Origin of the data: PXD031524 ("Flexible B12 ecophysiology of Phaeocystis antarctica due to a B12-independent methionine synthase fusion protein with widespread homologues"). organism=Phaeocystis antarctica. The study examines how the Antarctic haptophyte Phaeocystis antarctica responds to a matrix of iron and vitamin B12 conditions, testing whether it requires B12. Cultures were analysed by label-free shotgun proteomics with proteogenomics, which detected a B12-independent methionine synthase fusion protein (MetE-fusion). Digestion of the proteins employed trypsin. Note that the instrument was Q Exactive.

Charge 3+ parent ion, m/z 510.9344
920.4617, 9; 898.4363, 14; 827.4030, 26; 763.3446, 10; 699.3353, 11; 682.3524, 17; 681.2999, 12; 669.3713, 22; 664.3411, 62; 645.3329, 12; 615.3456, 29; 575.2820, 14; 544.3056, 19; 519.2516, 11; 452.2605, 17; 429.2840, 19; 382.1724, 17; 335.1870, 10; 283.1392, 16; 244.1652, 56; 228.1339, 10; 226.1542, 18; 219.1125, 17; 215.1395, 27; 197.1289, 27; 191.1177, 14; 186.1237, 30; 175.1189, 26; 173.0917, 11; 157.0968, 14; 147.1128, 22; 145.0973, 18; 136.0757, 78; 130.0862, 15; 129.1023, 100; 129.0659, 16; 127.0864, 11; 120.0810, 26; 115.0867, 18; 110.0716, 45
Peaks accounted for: 147.1128 y1 +K | 244.1652 y2 +P | 429.2840 y4 +GK | 544.3056 y5 +D | 615.3456 y6 +A | 682.3524 b6 | 129.1023 y1-18 | 130.0862 y1-17 | 226.1542 y2-18 | 452.2605 b4-18 | 664.3411 b6-18 | 827.4030 b7-18 | 898.4363 b8-18 | 215.1395 a2 | 186.1237 GK internal | 136.0757 imm Y
Best match: EIARPDYAADGKPK, 0.90
Chemical formula: C67H107N19O22 | Error: -1.6 ppm | Explained intensity: 58% | Backbone bonds with an ion: 6 of 13 | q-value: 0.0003 | Protein: Methionine aminopeptidase (PANT1444_LOCUS7289, A0A7S0EDD9) | Protein positions: 53-66 | Taxon: Phaeocystis antarctica | Residues the ladder does not order: E1-D6, Y7-A8, G11-K12